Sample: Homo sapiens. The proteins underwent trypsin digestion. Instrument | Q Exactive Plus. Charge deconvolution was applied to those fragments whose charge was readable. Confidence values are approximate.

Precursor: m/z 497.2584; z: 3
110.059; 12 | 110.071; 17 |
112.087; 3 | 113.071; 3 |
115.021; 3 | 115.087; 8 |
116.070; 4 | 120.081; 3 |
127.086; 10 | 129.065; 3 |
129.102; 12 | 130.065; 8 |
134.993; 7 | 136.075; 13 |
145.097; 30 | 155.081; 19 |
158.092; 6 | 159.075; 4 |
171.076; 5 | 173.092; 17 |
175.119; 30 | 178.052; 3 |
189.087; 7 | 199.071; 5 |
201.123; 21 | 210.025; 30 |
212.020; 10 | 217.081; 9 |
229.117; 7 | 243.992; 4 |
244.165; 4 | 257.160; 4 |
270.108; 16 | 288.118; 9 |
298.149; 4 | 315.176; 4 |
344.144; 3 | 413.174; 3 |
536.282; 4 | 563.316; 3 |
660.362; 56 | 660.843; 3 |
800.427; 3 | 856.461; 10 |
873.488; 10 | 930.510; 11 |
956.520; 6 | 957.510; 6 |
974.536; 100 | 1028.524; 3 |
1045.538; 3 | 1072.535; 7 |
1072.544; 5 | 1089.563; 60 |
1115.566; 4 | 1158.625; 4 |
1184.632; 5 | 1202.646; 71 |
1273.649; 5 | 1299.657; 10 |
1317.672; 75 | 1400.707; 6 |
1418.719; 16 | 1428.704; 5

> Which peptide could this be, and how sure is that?
1) ATDLDTGRPSTTVR: 99%

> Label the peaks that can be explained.
112.087 is Imm-R-NH3; 145.097 is a2; 155.081 is b2-H2O; 158.092 is y1-NH3; 159.075 is internal-TG; 171.076 is internal-ST-H2O; 173.092 is b2; 175.119 is y1; 189.087 is internal-ST; 199.071 is internal-TD-H2O; 201.123 is internal-TV; 217.081 is internal-TD; 229.117 is internal-DL; 257.160 is y2-NH3; 270.108 is b3-H2O; 288.118 is b3; 315.176 is internal-TGR; 344.144 is internal-DLD; 536.282 is y10-H2O++; 563.316 is y5; 660.362 is y6; 856.461 is y8-NH3; 873.488 is y8; 956.520 is y9-H2O; 957.510 is y9-NH3; 974.536 is y9; 1072.535 is y10-NH3; 1089.563 is y10; 1184.632 is y11-H2O; 1202.646 is y11; 1299.657 is y12-H2O; 1317.672 is y12; 1400.707 is y13-H2O; 1418.719 is y13

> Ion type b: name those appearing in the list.
b2 and b3.